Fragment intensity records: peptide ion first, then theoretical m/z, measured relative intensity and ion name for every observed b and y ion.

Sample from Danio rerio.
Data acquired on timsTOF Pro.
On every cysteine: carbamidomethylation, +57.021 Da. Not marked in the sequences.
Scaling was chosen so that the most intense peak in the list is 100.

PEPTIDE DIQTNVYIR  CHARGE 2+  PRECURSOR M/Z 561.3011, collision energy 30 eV
288.203 57 y2
357.177 39 b3
451.266 68 y3
550.335 10 y4
664.378 100 y5
671.336 47 b6
765.425 94 y6
893.484 71 y7

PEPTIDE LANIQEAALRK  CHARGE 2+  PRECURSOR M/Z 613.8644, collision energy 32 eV
299.171 100 b3
303.214 25 y2
412.255 40 b4
416.298 37 y3
487.335 38 y4
540.314 4 b5
558.372 86 y5
669.357 11 b6
687.415 54 y6
740.394 16 b7
811.431 10 b8
815.473 87 y7
928.557 26 y8
1042.600 11 y9
1080.616 5 b10
1113.637 14 y10

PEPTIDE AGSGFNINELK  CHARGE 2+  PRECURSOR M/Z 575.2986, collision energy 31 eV
260.197 62 y2
273.119 45 b4
389.239 58 y3
420.188 30 b5
503.282 69 y4
534.231 36 b6
616.366 62 y5
647.315 26 b7
730.409 100 y6
761.358 55 b8
877.478 44 y7
890.400 57 b9
934.499 33 y8
1021.531 55 y9
1078.553 43 y10